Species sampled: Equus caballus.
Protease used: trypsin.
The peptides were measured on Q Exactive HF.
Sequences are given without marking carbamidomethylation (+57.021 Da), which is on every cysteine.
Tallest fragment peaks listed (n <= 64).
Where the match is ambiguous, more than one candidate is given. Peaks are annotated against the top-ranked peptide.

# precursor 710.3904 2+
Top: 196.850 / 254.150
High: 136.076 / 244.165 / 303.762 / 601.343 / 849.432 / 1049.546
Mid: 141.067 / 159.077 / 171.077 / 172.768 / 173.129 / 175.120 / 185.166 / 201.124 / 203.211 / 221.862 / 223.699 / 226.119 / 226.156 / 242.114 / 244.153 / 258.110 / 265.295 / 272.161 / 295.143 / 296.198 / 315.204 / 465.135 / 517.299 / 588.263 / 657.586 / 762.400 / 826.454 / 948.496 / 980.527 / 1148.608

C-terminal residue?
Lysine, symbol K.

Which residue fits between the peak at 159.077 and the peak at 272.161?
A gap of 113.084 fits leucine or isoleucine (L/I), residue mass 113.084.

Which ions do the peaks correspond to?
141.067 b2-H2O, 159.077 b2, 173.129 internal-VT-CO, 201.124 internal-VT, 226.156 y2-H2O, 244.165 y2, 254.150 b3-H2O, 272.161 b3, 315.204 y3, 517.299 y5, 762.400 y8, 849.432 y9, 948.496 y10, 1049.546 y11, 1148.608 y12

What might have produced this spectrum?
GTLVTVSSASTTAPK (99%)